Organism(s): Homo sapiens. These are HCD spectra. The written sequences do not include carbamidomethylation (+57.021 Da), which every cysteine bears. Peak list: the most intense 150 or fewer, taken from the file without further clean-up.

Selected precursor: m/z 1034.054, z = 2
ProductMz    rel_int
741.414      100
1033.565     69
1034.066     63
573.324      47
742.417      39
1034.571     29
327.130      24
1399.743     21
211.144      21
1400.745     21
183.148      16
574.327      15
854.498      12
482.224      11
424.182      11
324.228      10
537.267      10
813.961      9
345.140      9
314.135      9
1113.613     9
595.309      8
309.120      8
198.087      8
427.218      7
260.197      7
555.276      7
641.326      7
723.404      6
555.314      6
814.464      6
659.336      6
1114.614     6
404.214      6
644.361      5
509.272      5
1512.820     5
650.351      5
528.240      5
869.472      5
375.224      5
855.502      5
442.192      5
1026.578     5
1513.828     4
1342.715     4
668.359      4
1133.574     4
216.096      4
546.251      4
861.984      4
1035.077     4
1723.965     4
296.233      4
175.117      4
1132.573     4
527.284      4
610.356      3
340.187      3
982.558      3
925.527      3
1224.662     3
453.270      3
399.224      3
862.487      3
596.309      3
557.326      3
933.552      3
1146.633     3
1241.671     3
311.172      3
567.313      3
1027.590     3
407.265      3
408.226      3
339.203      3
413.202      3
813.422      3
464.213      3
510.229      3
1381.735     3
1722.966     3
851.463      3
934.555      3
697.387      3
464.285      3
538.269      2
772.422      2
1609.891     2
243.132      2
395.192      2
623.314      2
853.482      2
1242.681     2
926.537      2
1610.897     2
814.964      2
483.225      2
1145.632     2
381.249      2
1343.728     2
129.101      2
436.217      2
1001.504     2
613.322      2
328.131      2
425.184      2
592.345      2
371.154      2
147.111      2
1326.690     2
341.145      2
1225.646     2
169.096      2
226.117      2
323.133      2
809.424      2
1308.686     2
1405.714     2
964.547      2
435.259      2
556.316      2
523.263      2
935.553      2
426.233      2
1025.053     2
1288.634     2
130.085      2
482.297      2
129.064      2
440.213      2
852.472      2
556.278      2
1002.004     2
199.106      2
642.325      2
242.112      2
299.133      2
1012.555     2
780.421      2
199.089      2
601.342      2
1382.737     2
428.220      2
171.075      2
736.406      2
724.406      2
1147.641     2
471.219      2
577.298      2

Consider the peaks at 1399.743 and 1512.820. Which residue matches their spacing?
Difference 113.077, in line with leucine or isoleucine (L/I) (residue mass 113.084).

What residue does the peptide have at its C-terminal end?
Lysine, written K.

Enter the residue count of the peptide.
Residues: 20.

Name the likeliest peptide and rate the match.
ESQPLIGTQSTAIPAPTDLK 99%

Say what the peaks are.
  741.414 y7
  573.324 y5
  742.417 y7 M+1
  327.130 b3-H2O
  1399.743 y14
  211.144 internal-PL
  1400.745 y14 M+1
  183.148 internal-PL-CO
  574.327 y5 M+1
  854.498 y8
  482.224 internal-PAPTD
  424.182 b4-H2O
  324.228 internal-PLI
  537.267 b5-H2O
  345.140 b3
  314.135 internal-PTD
  1113.613 y11
  595.309 internal-PAPTDL
  198.087 internal-SQ-H2O
  427.218 internal-PTDL
  260.197 y2
  555.276 b5
  723.404 y7-H2O
  555.314 y5-H2O
  1114.614 y11 M+1
  644.361 y6
  1512.820 y15
  650.351 b6-H2O
  375.224 y3
  855.502 y8 M+1
  442.192 b4
  1026.578 y10
  1513.828 y15 M+1
  1342.715 y13
  668.359 b6
  216.096 internal-SQ
  861.984 y17(2+)
  1723.965 y17 M+1
  527.284 a5
  610.356 internal-PLIGTQ
  925.527 y9
  862.487 y17(2+) M+1
  596.309 internal-PAPTDL M+1
  1241.671 y12
  1027.590 y10 M+1
  339.203 internal-QPL
  1381.735 y14-H2O
  1722.966 y17
  538.269 b5-H2O M+1
  1242.681 y12 M+1
  926.537 y9 M+1
  483.225 internal-PAPTD M+1
  381.249 internal-PLIG
  1343.728 y13 M+1
  129.101 y1-H2O
  328.131 b3-H2O M+1
  425.184 b4-H2O M+1
  147.111 y1
  1326.690 b13
  169.096 internal-PA
  226.117 internal-QP
  1308.686 b13-H2O
  556.316 y5-H2O M+1
  426.233 internal-SQPL
  1025.053 precursor-H2O(2+)
  130.085 y1-NH3
  482.297 internal-PLIGT
  556.278 b5 M+1
  199.106 internal-PT
  199.089 internal-SQ-H2O M+1
  1382.737 y14-H2O M+1
  428.220 internal-PTDL M+1
  724.406 y7-H2O M+1

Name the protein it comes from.
Fibronectin (FN1, P02751), residues 1801 to 1820.

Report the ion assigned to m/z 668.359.
The peak at m/z 668.359 belongs to b6, i.e. the first 6 residues (ESQPLI), charge 1+.

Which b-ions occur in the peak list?
b3, b4, b5, b6 and b13.